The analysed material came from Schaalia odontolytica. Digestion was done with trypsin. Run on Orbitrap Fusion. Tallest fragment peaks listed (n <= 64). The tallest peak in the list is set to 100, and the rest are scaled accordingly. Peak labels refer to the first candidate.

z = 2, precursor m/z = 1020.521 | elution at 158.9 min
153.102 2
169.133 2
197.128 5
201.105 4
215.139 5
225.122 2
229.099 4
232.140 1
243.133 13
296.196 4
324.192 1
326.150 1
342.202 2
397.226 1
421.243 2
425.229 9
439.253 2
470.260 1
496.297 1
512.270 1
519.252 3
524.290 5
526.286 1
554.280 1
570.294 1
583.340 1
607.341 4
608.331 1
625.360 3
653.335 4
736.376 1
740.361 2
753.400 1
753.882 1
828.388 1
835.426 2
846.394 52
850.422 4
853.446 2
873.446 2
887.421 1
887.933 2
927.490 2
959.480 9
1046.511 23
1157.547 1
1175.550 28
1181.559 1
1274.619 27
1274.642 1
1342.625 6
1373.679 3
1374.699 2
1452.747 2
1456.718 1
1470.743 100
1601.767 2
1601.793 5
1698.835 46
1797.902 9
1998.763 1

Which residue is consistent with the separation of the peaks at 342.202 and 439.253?
Peak-to-peak difference 97.051; matches proline (P), residue mass 97.053.

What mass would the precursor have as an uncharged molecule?
First m/z − 1.00728, then × 2: 2039.027 Da.

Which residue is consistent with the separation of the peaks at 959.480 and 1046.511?
The gap is 87.031, which matches serine (S), residue mass 87.032.

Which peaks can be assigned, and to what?
232.140 -> y2, 519.252 -> y5, 846.394 -> y8, 959.480 -> y9, 1046.511 -> y10, 1175.550 -> y11, 1274.619 -> y12, 1373.679 -> y13, 1470.743 -> y14, 1601.793 -> y15, 1698.835 -> y16, 1797.902 -> y17, 243.133 -> b2, 342.202 -> b3, 439.253 -> b4, 570.294 -> b5, 828.388 -> y8-H2O, 1157.547 -> y11-H2O, 225.122 -> b2-H2O, 324.192 -> b3-H2O, 421.243 -> b4-H2O, 215.139 -> a2, 169.133 -> VP-CO internal, 197.128 -> VP internal, 201.105 -> PM-CO internal, 229.099 -> PM internal, 296.196 -> PVV internal, 326.150 -> PMP internal, 512.270 -> PVVES internal, 524.290 -> PMPVV internal, 653.335 -> PMPVVE internal

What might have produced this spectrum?
ELVPMPVVESLPTESAEGR 99%

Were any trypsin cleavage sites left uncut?
It has none.

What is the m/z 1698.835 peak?
The peak at m/z 1698.835 is y16: the last 16 residues (PMPVVESLPTESAEGR), charge 1+.

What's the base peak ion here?
The identity of the m/z 1470.743 peak is y14: the last 14 residues (PVVESLPTESAEGR), charge 1+.